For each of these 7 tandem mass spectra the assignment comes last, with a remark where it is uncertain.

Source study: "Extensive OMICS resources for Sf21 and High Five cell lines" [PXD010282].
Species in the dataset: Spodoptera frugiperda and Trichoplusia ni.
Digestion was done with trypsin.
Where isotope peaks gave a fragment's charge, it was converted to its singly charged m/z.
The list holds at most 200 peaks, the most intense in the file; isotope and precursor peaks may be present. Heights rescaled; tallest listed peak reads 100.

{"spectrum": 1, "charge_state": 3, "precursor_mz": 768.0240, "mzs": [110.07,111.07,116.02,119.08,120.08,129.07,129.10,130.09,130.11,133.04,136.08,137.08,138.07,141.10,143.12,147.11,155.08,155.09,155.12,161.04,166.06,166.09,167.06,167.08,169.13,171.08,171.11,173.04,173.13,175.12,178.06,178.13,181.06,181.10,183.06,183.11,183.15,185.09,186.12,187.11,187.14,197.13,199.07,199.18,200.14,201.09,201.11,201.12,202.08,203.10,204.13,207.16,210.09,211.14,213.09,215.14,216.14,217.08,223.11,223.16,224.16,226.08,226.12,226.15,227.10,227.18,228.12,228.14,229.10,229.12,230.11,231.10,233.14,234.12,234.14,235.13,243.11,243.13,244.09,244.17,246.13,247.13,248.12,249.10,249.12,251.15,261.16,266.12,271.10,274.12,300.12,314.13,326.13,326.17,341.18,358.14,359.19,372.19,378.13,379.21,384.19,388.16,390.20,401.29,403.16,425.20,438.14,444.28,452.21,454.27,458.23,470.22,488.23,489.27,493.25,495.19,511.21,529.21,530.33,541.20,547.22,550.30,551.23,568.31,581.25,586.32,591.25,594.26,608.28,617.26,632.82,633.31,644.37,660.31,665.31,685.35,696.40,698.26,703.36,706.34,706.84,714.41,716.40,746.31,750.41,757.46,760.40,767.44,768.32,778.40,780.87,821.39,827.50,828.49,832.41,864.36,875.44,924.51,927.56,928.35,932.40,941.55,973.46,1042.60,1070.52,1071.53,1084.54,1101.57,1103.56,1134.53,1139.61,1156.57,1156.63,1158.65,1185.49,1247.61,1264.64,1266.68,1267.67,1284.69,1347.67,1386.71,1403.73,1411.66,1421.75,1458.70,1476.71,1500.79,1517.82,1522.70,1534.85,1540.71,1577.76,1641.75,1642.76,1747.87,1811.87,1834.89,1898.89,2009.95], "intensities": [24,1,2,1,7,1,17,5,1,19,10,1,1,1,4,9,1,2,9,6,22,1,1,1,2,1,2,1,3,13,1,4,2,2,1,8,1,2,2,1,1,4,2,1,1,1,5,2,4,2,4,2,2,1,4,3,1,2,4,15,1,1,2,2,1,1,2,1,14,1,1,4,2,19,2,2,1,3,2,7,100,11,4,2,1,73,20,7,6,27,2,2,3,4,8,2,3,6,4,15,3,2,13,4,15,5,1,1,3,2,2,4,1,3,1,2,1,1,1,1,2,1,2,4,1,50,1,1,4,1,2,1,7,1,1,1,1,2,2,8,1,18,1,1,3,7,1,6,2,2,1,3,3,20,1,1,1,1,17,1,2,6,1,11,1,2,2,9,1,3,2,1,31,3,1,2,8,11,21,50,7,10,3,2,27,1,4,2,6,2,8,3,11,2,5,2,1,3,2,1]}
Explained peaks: 147.11 (y1), 204.13 (y2), 261.16 (y3), 390.20 (y4), 489.27 (y5), 586.32 (y6), 714.41 (y7), 827.50 (y8), 941.55 (y9), 1101.57 (y10), 1264.64 (y11), 632.82 (y11 2+), 1411.66 (y12), 706.34 (y12 2+), 1540.71 (y13), 1641.75 (y14), 821.39 (y14 2+), 1811.87 (y16), 1898.89 (y17), 274.12 (b2), 403.16 (b3), 547.22 (b5), 129.10 (y1-H2O), 130.09 (y1-NH3), 186.12 (y2-H2O), 187.11 (y2-NH3), 372.19 (y4-H2O), 568.31 (y6-H2O), 696.40 (y7-H2O), 1084.54 (y10-NH3), 1247.61 (y11-NH3), 1347.67 (y12-CH4SO), 1476.71 (y13-CH4SO), 1522.70 (y13-H2O), 1577.76 (y14-CH4SO), 1747.87 (y16-CH4SO), 1834.89 (y17-CH4SO), 529.21 (b5-H2O), 133.04 (a1), 246.13 (a2), 226.08 (int(EGG-H2O)), 244.09 (int(EGG)), 326.17 (int(PVE)), 359.19 (int(SGIT)), 378.13 (int(TEM[+15.9949])), 388.16 (int(C[+57.0215]NI)), 438.14 (int(YC[+57.0215]N)), 454.27 (int(KPVE)), 541.20 (int(TEM[+15.9949]Y)), 551.23 (int(YC[+57.0215]NI)), 136.08 (imm(Y)), 130.11 (y1-H2O isotope), 137.08 (imm(Y) isotope), 247.13 (a2 isotope), 706.84 (y12 2+ isotope), 1642.76 (y14 isotope)
Candidates, best first:
1) C[+57.0215]LESGITEM[+15.9949]YC[+57.0215]NIKPVEGGK at M+1 [very high]
Theoretical neutral mass: 2300.0487 Da | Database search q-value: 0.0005

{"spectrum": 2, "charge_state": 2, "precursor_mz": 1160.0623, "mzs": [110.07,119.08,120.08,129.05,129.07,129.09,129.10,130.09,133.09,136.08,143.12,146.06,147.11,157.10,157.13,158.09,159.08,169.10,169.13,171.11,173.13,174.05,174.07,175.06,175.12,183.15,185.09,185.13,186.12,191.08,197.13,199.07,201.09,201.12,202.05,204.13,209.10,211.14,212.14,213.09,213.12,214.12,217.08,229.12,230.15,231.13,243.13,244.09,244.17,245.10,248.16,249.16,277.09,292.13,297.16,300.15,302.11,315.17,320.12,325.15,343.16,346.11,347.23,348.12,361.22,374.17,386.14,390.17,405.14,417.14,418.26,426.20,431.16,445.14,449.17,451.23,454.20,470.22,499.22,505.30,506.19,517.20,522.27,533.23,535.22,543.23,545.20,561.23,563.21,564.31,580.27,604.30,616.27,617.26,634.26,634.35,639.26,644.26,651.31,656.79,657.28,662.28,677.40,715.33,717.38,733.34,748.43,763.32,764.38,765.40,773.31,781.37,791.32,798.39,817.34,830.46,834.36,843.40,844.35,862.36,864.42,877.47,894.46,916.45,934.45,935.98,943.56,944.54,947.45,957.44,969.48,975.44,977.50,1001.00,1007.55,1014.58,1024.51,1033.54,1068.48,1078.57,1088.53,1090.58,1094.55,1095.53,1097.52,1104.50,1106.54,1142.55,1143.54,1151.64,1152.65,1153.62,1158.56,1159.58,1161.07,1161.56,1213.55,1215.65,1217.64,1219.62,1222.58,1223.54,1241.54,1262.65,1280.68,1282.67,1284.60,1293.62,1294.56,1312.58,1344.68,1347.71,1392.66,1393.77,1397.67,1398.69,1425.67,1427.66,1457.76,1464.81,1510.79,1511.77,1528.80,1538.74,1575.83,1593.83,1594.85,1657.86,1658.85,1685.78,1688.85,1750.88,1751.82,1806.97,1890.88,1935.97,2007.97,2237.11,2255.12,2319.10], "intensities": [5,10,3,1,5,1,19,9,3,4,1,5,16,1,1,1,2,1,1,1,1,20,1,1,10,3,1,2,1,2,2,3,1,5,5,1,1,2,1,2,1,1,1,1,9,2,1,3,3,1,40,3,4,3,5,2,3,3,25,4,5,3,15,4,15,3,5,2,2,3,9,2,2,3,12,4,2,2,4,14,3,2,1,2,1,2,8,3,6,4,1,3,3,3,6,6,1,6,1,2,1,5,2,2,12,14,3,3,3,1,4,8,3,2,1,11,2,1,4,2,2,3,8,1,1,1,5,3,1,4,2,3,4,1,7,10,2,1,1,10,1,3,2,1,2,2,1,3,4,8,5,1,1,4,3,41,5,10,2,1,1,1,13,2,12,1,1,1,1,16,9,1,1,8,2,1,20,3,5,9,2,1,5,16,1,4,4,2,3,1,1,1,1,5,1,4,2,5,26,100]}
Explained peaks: 147.11 (y1), 248.16 (y2), 347.23 (y3), 418.26 (y4), 505.30 (y5), 634.35 (y6), 781.37 (y7), 894.46 (y8), 1007.55 (y9), 1078.57 (y10), 1215.65 (y11), 1344.68 (y12), 1457.76 (y13), 1528.80 (y14), 1657.86 (y15), 935.98 (y18 2+), 320.12 (b2), 449.17 (b3), 506.19 (b4), 563.21 (b5), 662.28 (b6), 791.32 (b7), 862.36 (b8), 975.44 (b9), 1104.50 (b10), 1241.54 (b11), 1312.58 (b12), 656.79 (b12 2+), 1425.67 (b13), 1538.74 (b14), 1685.78 (b15), 843.40 (b15 2+), 129.10 (y1-H2O), 130.09 (y1-NH3), 230.15 (y2-H2O), 231.13 (y2-NH3), 717.38 (y7-CH4SO), 830.46 (y8-CH4SO), 1014.58 (y10-CH4SO), 1151.64 (y11-CH4SO), 1280.68 (y12-CH4SO), 1393.77 (y13-CH4SO), 1464.81 (y14-CH4SO), 1510.79 (y14-H2O), 1511.77 (y14-NH3), 302.11 (b2-H2O), 431.16 (b3-H2O), 545.20 (b5-H2O), 644.26 (b6-H2O), 773.31 (b7-H2O), 844.35 (b8-H2O), 957.44 (b9-H2O), 1223.54 (b11-H2O), 1294.56 (b12-H2O), 2007.97 (b19-CH4SO), 292.13 (a2), 535.22 (a5), 763.32 (a7), 834.36 (a8), 947.45 (a9), 1213.55 (a11), 1397.67 (a13), 143.12 (int(AV-CO)), 157.10 (int(GV)), 157.13 (int(AL-CO)), 159.08 (int(SA)), 171.11 (int(AV)), 173.13 (int(VT-CO)), 185.13 (int(AL)), 199.07 (int(ES-H2O)), 201.09 (int(EA)), 201.12 (int(VT)), 209.10 (int(HA)), 214.12 (int(GGV)), 217.08 (int(ES)), 229.12 (int(VE)), 243.13 (int(LE)), 244.09 (int(EGG)), 277.09 (int(M[+15.9949]E)), 300.15 (int(VEA)), 343.16 (int(EGGV)), 348.12 (int(W[+31.9898]E)), 390.17 (int(LM[+15.9949]E)), 405.14 (int(W[+31.9898]EG)), 451.23 (int(ALEH)), 110.07 (imm(H)), 245.10 (int(EGG) isotope), 249.16 (y2 isotope)
Candidates, best first:
1) TW[+31.9898]EGGVEALEHALLM[+15.9949]ESAVTK [high]
Theoretical neutral mass: 2318.1100 Da | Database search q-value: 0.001

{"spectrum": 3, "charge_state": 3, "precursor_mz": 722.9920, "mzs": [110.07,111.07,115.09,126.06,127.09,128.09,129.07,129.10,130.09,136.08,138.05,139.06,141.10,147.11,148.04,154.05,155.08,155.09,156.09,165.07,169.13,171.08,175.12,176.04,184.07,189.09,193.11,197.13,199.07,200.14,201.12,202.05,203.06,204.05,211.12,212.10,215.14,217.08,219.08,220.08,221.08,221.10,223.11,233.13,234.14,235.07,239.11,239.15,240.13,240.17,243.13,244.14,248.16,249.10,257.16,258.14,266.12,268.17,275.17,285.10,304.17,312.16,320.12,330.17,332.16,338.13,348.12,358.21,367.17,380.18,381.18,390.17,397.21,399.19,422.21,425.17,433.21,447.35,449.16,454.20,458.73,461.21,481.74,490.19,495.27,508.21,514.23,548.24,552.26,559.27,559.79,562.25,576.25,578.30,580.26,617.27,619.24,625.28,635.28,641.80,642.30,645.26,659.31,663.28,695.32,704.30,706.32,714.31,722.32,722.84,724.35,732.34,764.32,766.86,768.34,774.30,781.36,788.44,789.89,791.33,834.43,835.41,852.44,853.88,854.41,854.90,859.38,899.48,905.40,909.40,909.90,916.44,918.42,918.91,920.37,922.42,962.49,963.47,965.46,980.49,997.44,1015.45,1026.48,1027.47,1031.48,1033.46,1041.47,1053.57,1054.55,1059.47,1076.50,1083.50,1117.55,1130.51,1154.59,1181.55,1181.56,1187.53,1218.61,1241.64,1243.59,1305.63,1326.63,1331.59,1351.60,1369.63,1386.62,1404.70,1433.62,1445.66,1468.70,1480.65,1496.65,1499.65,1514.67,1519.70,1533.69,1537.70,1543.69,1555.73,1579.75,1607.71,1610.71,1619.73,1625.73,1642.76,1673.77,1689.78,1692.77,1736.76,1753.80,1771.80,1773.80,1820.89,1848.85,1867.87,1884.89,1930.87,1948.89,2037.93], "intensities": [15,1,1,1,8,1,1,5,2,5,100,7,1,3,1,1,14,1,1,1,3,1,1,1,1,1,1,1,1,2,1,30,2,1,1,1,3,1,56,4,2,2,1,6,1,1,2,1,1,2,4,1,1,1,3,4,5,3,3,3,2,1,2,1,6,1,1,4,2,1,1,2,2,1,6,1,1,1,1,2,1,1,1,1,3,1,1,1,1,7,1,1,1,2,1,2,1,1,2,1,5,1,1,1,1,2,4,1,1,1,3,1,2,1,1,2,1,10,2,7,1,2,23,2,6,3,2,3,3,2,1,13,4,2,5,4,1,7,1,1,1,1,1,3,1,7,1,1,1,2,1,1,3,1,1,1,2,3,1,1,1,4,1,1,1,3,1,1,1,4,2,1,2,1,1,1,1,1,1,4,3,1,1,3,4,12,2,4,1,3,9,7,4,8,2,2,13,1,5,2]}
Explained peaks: 147.11 (y1), 275.17 (y2), 916.44 (y7), 458.73 (y7 2+), 1181.56 (y9), 641.80 (y10 2+), 1369.63 (y11), 766.86 (y12 2+), 1619.73 (y13), 853.88 (y14 2+), 918.42 (y15 2+), 1948.89 (y16), 219.08 (b2), 332.16 (b3), 461.21 (b4), 548.24 (b5), 635.28 (b6), 129.10 (y1-H2O), 130.09 (y1-NH3), 257.16 (y2-H2O), 258.14 (y2-NH3), 1027.47 (y8-NH3), 514.23 (y8-NH3 2+), 1514.67 (y12-H2O), 909.40 (y15-H2O 2+), 1930.87 (y16-H2O), 155.08 (b2-CH4SO), 268.17 (b3-CH4SO), 397.21 (b4-CH4SO), 617.27 (b6-H2O), 1059.47 (b10-CH4SO), 1187.53 (b11-CH4SO), 304.17 (a3), 433.21 (a4), 312.16 (int(IES-H2O)), 320.12 (int(SSY-H2O)), 330.17 (int(IES)), 338.13 (int(SSY)), 367.17 (int(THQ)), 390.17 (int(M[+15.9949]IE)), 425.17 (int(SSYS)), 454.20 (int(STHQ)), 110.07 (imm(H)), 136.08 (imm(Y)), 111.07 (imm(H) isotope), 156.09 (b2-CH4SO isotope), 220.08 (b2 isotope), 909.90 (y15-H2O 2+ isotope)
Candidates, best first:
1) AM[+15.9949]IESSYSTHQPLM[+31.9898]HMQK [moderate]
2) AM[+15.9949]IESSYSTHQPLMHM[+31.9898]QK [very low]
The fragments leave the site open.

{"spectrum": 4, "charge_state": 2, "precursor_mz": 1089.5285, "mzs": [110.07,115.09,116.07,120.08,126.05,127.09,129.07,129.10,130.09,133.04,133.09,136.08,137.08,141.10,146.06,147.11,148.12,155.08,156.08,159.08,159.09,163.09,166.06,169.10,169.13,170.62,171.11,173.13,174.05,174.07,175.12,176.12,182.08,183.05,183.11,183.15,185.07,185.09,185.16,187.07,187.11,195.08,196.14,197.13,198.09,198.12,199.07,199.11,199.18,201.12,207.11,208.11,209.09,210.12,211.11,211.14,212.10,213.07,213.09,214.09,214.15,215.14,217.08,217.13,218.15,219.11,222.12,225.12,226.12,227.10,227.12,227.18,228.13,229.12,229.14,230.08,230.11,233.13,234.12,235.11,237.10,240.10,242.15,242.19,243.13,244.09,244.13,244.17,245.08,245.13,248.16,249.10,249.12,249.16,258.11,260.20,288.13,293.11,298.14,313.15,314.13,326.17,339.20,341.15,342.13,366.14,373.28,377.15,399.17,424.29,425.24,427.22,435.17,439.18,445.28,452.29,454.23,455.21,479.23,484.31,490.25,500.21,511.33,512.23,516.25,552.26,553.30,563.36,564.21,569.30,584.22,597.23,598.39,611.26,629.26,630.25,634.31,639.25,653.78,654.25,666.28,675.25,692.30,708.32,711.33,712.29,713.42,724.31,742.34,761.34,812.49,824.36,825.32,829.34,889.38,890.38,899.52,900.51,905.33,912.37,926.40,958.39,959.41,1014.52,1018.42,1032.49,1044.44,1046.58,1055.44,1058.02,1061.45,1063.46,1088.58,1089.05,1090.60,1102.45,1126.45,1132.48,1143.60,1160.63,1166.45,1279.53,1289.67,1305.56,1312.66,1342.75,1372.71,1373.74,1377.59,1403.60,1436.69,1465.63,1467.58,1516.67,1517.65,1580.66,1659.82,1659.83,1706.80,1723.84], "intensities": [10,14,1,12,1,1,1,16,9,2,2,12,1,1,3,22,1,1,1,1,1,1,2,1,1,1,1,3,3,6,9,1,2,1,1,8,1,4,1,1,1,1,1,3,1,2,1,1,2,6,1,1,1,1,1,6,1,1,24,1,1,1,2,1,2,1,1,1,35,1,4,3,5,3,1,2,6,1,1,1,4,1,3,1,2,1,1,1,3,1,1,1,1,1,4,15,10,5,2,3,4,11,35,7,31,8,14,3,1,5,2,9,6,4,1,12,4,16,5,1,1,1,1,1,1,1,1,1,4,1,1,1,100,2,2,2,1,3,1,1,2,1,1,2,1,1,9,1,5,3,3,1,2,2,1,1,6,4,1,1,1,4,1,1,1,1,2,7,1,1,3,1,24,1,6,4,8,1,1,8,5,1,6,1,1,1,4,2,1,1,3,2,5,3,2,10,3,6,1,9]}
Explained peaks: 147.11 (y1), 260.20 (y2), 373.28 (y3), 598.39 (y5), 713.42 (y6), 812.49 (y7), 899.52 (y8), 1046.58 (y9), 1160.63 (y10), 1289.67 (y11), 1723.84 (y14), 211.14 (b2), 326.17 (b3), 455.21 (b4), 552.26 (b5), 742.34 (b6), 889.38 (b7), 1018.42 (b8), 1279.53 (b10), 1465.63 (b12), 1580.66 (b13), 129.10 (y1-H2O), 130.09 (y1-NH3), 242.19 (y2-H2O), 484.31 (y4-NH3), 1143.60 (y10-NH3), 1372.71 (y12-CH4SO), 1659.83 (y14-CH4SO), 1706.80 (y14-NH3), 183.15 (a2), 427.22 (a4), 339.20 (int(PQL)), 341.15 (int(DPQ)), 342.13 (int(PDE)), 435.17 (int(PW[+3.9949]M[+15.9949])), 439.18 (int(PDEP)), 452.29 (int(PQLI)), 454.23 (int(DPQL)), 564.21 (int(EPW[+3.9949]M[+15.9949])), 629.26 (int(PDEPW[+3.9949])), 825.32 (int(PW[+3.9949]M[+15.9949]ENF)), 120.08 (imm(F)), 159.09 (imm(W)), 148.12 (y1 isotope), 890.38 (b7 isotope)
Candidates, best first:
1) IPDEPW[+3.9949]M[+15.9949]ENFSVDPQLIK [high]
Theoretical neutral mass: 2177.0351 Da | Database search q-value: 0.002

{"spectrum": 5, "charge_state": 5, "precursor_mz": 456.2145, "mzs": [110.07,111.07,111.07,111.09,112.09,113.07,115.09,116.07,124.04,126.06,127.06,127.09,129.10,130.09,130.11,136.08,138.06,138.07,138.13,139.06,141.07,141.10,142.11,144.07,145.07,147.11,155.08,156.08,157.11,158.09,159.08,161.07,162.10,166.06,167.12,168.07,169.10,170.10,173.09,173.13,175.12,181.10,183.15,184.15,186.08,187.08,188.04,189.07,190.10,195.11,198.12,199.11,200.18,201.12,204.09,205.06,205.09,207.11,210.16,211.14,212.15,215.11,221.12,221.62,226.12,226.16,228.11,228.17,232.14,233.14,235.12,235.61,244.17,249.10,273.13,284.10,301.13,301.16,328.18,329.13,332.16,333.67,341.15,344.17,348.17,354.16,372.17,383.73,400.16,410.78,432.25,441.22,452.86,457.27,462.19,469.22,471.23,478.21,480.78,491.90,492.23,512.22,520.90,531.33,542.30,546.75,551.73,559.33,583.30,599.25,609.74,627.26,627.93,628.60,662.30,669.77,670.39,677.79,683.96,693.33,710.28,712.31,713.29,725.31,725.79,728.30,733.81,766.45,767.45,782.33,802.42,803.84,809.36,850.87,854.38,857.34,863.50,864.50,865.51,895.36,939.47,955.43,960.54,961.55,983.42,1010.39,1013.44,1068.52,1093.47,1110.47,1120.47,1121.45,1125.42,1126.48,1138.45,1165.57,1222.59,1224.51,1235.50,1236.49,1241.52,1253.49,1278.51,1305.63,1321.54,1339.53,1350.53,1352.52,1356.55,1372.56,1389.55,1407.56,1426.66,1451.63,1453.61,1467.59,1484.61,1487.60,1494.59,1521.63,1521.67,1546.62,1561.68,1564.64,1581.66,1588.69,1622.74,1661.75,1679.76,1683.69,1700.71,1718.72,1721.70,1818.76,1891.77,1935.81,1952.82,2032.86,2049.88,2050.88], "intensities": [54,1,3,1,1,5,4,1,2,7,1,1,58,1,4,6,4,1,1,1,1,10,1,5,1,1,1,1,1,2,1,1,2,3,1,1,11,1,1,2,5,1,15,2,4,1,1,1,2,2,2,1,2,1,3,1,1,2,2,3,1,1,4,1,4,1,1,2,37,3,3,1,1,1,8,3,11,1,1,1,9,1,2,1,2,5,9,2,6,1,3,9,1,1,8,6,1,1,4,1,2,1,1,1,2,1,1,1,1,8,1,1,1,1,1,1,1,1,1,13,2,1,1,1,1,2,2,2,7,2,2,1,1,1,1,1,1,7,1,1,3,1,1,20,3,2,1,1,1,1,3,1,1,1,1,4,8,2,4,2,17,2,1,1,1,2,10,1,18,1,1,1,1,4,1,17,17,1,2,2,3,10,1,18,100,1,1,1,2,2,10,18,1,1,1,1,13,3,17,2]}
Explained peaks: 175.12 (y1), 232.14 (y2), 462.19 (y4), 599.25 (y5), 728.30 (y6), 857.34 (y7), 1013.44 (y8), 1241.52 (y10), 1356.55 (y11), 452.86 (y11 3+), 1484.61 (y12), 1581.66 (y13), 1718.72 (y14), 627.93 (y15 3+), 1952.82 (y16), 2049.88 (y17), 683.96 (y17 3+), 410.78 (y17 5+), 228.17 (b2), 559.33 (b5), 157.11 (y1-H2O), 158.09 (y1-NH3), 215.11 (y2-NH3), 710.28 (y6-H2O), 1339.53 (y11-NH3), 669.77 (y11-H2O 2+), 1467.59 (y12-NH3), 733.81 (y12-H2O 2+), 1564.64 (y13-NH3), 782.33 (y13-H2O 2+), 1700.71 (y14-H2O), 850.87 (y14-H2O 2+), 1935.81 (y16-NH3), 2032.86 (y17-NH3), 210.16 (b2-H2O), 211.14 (b2-NH3), 542.30 (b5-NH3), 200.18 (a2), 531.33 (a5), 141.10 (int(PA-CO)), 169.10 (int(PA)), 198.12 (int(PQ-CO)), 226.12 (int(PQ)), 235.12 (int(HP)), 273.13 (int(YH-CO)), 301.13 (int(YH)), 332.16 (int(PAY)), 341.15 (int(PQD)), 372.17 (int(AYH)), 469.22 (int(PAYH)), 110.07 (imm(H)), 112.09 (imm(R-NH3)), 136.08 (imm(Y)), 111.07 (imm(H) isotope), 142.11 (int(PA-CO) isotope), 170.10 (int(PA) isotope), 212.15 (b2-NH3 isotope), 233.14 (y2 isotope), 2050.88 (y17 isotope)
Candidates, best first:
1) KVPAYHPQDNNREEHDN[+0.9840]GR [very high]
Theoretical neutral mass: 2276.0319 Da | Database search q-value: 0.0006

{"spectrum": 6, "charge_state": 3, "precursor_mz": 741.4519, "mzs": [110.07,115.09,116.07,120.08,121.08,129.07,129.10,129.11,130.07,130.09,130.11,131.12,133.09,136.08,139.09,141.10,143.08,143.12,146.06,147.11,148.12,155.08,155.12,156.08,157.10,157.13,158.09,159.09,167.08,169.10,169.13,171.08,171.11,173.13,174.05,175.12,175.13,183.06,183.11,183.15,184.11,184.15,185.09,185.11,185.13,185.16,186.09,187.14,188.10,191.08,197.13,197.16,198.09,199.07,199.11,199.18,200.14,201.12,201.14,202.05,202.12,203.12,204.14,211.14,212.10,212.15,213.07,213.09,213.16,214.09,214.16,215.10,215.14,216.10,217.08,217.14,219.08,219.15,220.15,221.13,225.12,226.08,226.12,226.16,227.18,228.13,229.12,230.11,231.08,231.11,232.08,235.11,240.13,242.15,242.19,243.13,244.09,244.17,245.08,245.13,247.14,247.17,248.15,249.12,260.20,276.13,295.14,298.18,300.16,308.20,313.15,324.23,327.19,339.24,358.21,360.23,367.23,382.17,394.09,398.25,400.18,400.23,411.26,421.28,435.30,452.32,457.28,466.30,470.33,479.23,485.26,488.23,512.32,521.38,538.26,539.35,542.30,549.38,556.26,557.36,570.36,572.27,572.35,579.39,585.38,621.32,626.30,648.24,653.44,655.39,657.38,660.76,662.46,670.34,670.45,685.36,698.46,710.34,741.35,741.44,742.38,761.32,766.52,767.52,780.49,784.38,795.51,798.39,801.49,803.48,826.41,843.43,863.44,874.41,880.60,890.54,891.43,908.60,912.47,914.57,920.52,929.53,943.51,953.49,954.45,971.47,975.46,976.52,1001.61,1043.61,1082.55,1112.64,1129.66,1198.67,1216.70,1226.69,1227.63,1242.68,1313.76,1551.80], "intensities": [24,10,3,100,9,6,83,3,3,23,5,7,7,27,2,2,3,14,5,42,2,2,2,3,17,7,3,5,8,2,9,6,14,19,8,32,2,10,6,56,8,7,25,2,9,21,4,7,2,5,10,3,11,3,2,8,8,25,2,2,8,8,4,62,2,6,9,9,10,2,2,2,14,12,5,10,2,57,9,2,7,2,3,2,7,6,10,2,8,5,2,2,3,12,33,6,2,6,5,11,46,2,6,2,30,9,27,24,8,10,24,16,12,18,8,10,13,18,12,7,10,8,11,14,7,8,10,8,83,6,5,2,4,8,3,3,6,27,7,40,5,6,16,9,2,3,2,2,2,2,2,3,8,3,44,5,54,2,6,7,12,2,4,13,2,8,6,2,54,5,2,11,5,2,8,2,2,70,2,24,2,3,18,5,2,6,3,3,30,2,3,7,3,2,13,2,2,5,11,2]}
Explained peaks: 147.11 (y1), 260.20 (y2), 187.14 (y3 2+), 470.33 (y4), 557.36 (y5), 670.45 (y6), 801.49 (y7), 914.57 (y8), 1001.61 (y9), 1129.66 (y10), 1216.70 (y11), 1313.76 (y12), 657.38 (y12 2+), 247.14 (b2), 360.23 (b3), 585.38 (b5), 698.46 (b6), 795.51 (b7), 908.60 (b8), 129.10 (y1-H2O), 130.09 (y1-NH3), 242.19 (y2-H2O), 452.32 (y4-H2O), 539.35 (y5-H2O), 1112.64 (y10-NH3), 219.15 (a2), 767.52 (a7), 880.60 (a8), 295.14 (int(PSQ-H2O)), 298.18 (int(LPS)), 308.20 (int(PIP)), 313.15 (int(PSQ)), 324.23 (int(IPL)), 339.24 (int(LKP)), 400.18 (int(PSQS)), 411.26 (int(LSPL)), 421.28 (int(PIPL)), 120.08 (imm(F)), 121.08 (imm(F) isotope), 148.12 (y1 isotope), 220.15 (a2 isotope), 248.15 (b2 isotope)
Candidates, best first:
1) FVLKPIPLPSQSLMLSPLIK at M+1 [very high]
Theoretical neutral mass: 2220.3320 Da | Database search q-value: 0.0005

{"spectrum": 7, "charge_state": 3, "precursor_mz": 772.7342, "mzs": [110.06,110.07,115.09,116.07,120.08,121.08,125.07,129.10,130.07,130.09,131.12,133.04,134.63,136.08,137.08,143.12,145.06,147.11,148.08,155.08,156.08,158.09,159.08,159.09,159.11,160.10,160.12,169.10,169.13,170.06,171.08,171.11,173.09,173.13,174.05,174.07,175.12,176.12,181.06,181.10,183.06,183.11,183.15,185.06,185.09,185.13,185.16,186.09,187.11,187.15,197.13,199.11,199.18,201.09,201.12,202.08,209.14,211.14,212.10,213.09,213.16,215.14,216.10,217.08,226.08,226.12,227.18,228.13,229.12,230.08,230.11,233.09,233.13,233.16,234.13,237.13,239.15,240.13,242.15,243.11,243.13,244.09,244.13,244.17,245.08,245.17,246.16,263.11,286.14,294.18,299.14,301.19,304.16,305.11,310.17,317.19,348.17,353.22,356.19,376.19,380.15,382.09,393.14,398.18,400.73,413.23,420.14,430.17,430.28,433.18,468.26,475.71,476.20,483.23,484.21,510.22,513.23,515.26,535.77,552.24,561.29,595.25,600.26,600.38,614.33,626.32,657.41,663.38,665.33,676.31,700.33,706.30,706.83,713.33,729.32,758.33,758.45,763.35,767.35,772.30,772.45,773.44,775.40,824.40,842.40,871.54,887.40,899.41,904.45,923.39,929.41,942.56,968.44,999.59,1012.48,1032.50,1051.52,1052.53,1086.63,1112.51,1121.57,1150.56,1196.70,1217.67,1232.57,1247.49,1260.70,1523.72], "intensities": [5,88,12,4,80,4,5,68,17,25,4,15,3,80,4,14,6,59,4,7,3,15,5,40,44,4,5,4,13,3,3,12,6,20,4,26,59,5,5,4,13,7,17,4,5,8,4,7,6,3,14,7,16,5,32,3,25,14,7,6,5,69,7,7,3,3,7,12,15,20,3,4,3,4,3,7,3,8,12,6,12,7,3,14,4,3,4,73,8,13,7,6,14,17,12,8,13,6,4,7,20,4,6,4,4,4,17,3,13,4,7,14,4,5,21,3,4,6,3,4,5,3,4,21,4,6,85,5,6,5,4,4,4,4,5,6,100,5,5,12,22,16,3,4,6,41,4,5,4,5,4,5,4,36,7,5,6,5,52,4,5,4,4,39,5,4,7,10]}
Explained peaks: 175.12 (y1), 246.16 (y2), 430.28 (y4), 600.38 (y6), 657.41 (y7), 758.45 (y8), 871.54 (y9), 999.59 (y11), 1086.63 (y12), 1217.67 (y13), 158.09 (y1-NH3), 239.15 (b2-H2O), 240.13 (b2-NH3), 120.08 (b2-H2O 2+), 185.09 (b3-NH3 2+), 483.23 (b4-H2O), 484.21 (b4-NH3), 216.10 (int(SGA)), 228.13 (int(GGI)), 242.15 (int(GAL)), 398.18 (int(PWN)), 159.09 (imm(W)), 160.10 (imm(W) isotope), 176.12 (y1 isotope)
Candidates, best first:
1) QKEDPWNSIMSGALTGGILAAR at M+1 [high]
Theoretical neutral mass: 2314.1740 Da | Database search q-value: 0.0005